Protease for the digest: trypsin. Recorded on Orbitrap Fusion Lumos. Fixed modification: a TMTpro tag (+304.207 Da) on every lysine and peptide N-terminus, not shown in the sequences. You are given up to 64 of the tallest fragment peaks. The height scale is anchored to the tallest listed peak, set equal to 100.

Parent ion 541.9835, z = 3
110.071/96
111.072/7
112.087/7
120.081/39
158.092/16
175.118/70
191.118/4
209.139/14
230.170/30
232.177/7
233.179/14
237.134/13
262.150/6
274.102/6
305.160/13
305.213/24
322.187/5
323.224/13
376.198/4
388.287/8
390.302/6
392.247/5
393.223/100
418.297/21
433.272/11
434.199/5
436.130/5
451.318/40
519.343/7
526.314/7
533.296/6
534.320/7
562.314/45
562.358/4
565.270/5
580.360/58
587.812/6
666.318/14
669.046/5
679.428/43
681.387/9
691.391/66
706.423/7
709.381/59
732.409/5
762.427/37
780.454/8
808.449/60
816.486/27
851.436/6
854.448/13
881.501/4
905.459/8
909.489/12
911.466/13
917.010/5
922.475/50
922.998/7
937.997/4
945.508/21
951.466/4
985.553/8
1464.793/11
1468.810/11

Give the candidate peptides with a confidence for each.
#1 QEFVHVEK (confidence 99%)

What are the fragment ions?
y1 = 451.318, y2 = 580.360, y3 = 679.428, y4 = 816.486, b1 = 433.272, b2 = 562.314, b3 = 709.381, b4 = 808.449, b5 = 945.508, a2 = 534.320, a3 = 681.387, a4 = 780.454, VH-CO internal = 209.139, VH internal = 237.134, imm H = 110.071, imm F = 120.081, tag ion = 305.213

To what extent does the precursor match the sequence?
The mass error is +0.6 ppm, as the calculated m/z is 541.9832.

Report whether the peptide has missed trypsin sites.
No site was missed.

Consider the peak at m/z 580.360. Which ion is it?
m/z 580.360 is assigned as y2, that is, the last 2 residues (EK), charge 1+.

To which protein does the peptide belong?
ArfGAP with dual PH domains 1 (Adap1, E9PY16), residues 116 to 123.